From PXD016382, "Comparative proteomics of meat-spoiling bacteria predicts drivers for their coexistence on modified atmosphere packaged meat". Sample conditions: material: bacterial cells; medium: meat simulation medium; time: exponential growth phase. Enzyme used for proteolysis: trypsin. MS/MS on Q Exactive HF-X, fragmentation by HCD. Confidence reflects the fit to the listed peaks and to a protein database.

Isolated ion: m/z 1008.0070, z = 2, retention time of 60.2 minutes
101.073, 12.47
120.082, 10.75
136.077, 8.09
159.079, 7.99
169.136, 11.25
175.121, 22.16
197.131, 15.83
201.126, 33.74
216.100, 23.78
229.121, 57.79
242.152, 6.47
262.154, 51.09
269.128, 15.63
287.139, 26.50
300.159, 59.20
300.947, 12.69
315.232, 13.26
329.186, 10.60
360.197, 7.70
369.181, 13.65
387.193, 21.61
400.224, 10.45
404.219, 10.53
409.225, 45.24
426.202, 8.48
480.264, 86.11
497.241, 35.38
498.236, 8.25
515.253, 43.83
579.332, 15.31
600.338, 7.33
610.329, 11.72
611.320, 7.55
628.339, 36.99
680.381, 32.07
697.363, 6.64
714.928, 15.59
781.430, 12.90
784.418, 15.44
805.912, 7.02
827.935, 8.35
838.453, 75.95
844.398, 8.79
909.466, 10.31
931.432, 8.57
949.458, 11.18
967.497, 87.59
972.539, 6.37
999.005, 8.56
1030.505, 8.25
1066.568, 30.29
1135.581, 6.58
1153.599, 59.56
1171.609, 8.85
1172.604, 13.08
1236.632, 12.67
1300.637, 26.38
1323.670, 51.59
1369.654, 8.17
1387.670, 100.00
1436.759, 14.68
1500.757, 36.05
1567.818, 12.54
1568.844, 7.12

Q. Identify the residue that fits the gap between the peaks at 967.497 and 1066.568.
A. It works out to 99.071, which fits valine (V) (residue mass 99.068).

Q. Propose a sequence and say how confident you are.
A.
  DIASQISM[Oxidation]SVEGTTVAFSR - near certain, 99%

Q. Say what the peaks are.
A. [(175.121, "y1"), (262.154, "y2"), (409.225, "y3"), (480.264, "y4"), (579.332, "y5"), (680.381, "y6"), (781.430, "y7"), (838.453, "y8"), (967.497, "y9"), (1066.568, "y10"), (1153.599, "y11"), (1300.637, "y12"), (1387.670, "y13"), (1500.757, "y14"), (229.121, "b2"), (300.159, "b3"), (387.193, "b4"), (515.253, "b5"), (628.339, "b6"), (1135.581, "y11-18"), (1236.632, "y12-64"), (1323.670, "y13-64"), (1369.654, "y13-18"), (1436.759, "y14-64"), (805.912, "y15-18^2"), (369.181, "b4-18"), (497.241, "b5-18"), (610.329, "b6-18"), (697.363, "b7-18"), (844.398, "b8-18"), (931.432, "b9-18"), (1030.505, "b10-18"), (201.126, "a2"), (999.005, "parent-18^2"), (159.079, "int. AS"), (216.100, "int. SQ"), (242.152, "int. QI"), (269.128, "int. ASQ-18"), (287.139, "int. ASQ"), (329.186, "int. SQI"), (400.224, "int. IASQ"), (101.073, "imm Q"), (120.082, "imm F")]

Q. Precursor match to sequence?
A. The calculated m/z comes out at 1007.9911, for an error of +15.7 ppm.

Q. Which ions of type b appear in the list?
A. b2, b3, b4, b5 and b6.

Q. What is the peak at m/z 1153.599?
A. You are looking at y11 at m/z 1153.599, which corresponds to the last 11 residues (SVEGTTVAFSR), charge 1+.